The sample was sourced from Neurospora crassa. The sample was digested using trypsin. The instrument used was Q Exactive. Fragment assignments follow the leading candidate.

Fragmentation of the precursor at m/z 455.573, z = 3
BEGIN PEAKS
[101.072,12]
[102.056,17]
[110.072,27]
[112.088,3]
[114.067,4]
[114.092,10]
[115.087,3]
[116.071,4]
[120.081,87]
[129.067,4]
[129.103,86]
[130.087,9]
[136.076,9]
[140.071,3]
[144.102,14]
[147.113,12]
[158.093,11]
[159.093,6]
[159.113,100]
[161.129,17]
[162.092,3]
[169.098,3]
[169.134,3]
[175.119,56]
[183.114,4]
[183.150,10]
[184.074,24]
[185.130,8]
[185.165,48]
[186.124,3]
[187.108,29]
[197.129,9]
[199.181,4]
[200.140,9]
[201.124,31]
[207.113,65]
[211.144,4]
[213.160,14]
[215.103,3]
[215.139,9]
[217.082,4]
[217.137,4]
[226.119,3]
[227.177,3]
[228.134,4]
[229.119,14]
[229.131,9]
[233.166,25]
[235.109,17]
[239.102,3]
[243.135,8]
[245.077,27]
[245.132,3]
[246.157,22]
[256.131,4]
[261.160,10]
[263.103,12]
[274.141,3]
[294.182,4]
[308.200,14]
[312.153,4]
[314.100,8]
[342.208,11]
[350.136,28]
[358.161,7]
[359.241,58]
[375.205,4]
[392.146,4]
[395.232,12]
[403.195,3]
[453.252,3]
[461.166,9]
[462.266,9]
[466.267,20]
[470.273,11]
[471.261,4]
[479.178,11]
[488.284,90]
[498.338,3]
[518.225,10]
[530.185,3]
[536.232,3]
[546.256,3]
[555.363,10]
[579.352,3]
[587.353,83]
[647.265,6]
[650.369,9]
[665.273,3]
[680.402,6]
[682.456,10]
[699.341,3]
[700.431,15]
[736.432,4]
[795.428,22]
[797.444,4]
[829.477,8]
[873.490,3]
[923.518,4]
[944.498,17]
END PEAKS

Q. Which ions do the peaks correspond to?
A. 175.119 [y1 +R], 246.157 [y2 +A], 359.241 [y3 +I], 488.284 [y4 +E], 587.353 [y5 +V], 294.182 [y5²⁺], 700.431 [y6 +I], 829.477 [y7 +E], 944.498 [y8 +D], 187.108 [b2 +SV], 274.141 [b3 +S], 536.232 [b5 +FD], 665.273 [b6 +E], 158.093 [y1-NH3], 229.131 [y2-NH3], 342.208 [y3-NH3], 470.273 [y4-H2O], 471.261 [y4-NH3], 169.098 [b2-H2O], 256.131 [b3-H2O], 403.195 [b4-H2O], 518.225 [b5-H2O], 647.265 [b6-H2O], 159.113 [a2], 185.130 [internal-IA], 185.165 [internal-IV-CO], 201.124 [internal-VE-CO], 207.113 [internal-SF-CO], 213.160 [internal-IV], 215.139 [internal-EI-CO], 217.082 [internal-DE-CO], 229.119 [internal-VE], 235.109 [internal-SF], 243.135 [internal-EI], 245.077 [internal-DE], 263.103 [internal-FD], 350.136 [internal-SFD], 358.161 [internal-DEI], 392.146 [internal-FDE], 479.178 [internal-SFDE], 102.056 [imm(E)], 112.088 [imm(R-NH3)], 120.081 [imm(F)]

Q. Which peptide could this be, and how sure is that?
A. SVSFDEIVEIAR
Reliability: very high, 99%
Other candidates: none in contention

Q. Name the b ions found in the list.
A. b2, b3, b5 and b6.

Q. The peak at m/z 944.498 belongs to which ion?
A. m/z 944.498 is identified as y8, representing the last 8 residues (DEIVEIAR), charge 1+.